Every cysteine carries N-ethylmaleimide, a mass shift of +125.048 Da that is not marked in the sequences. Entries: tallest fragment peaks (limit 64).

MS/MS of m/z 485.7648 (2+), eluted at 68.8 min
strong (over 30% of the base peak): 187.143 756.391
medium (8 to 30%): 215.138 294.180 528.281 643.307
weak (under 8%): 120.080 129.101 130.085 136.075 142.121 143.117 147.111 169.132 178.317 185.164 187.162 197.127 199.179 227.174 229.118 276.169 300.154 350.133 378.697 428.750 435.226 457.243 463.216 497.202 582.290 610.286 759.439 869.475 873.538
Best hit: TLLDAYFK
Confidence: 99%
Mods: none
Elemental formula: C47H71N9O13
Bonds covered: 7 of 7
Neutral mass: 969.515 Da
Stretches of unproven order: none
Marked peaks:
120.080,immonium F
129.101,y1-18
130.085,y1-17
136.075,immonium Y
147.111,y1
187.143,a2
197.127,b2-18
199.179,LL-28 internal
215.138,b2
227.174,LL internal
229.118,LD internal
276.169,y2-18
294.180,y2
300.154,LDA internal
350.133,DAY internal
378.697,y6(2+)
457.243,y3
463.216,LDAY internal
497.202,DAYF internal
528.281,y4
643.307,y5
756.391,y6
869.475,y7

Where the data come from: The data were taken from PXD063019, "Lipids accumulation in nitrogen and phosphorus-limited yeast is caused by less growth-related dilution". Species in the dataset: Yarrowia lipolytica and Rhodotorula toruloides. Digestion: trypsin. Fragmentation method: HCD.